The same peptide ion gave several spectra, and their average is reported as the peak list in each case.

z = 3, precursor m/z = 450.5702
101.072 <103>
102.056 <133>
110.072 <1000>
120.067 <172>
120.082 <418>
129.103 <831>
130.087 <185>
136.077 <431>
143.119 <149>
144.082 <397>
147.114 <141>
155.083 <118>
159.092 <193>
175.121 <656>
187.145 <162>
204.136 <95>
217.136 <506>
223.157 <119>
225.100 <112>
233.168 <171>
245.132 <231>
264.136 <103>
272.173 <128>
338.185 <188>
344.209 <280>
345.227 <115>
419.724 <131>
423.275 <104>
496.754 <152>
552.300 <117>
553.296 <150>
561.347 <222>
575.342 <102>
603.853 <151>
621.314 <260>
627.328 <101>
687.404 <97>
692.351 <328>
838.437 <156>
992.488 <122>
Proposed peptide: PFIGDKAGNFQR
Est. probability: 0.90
Molecular formula: C61H92N18O17 | Calculated mass: 1348.6888 Da | Share of listed intensity explained: 31% | Bonds covered: 5 of 11 | Species: Escherichia coli | Residues whose order the peaks leave open: P1-F2, G4-K6, G8-Q11
Peak identities:
101.07	Q immonium
120.08	F immonium
175.12	y1
217.14	a2
245.13	b2
496.75	y9 2+
553.30	y10 2+
621.31	y5
692.35	y6
992.49	y9

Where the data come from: Sample: Escherichia coli. MS/MS fragmentation: HCD.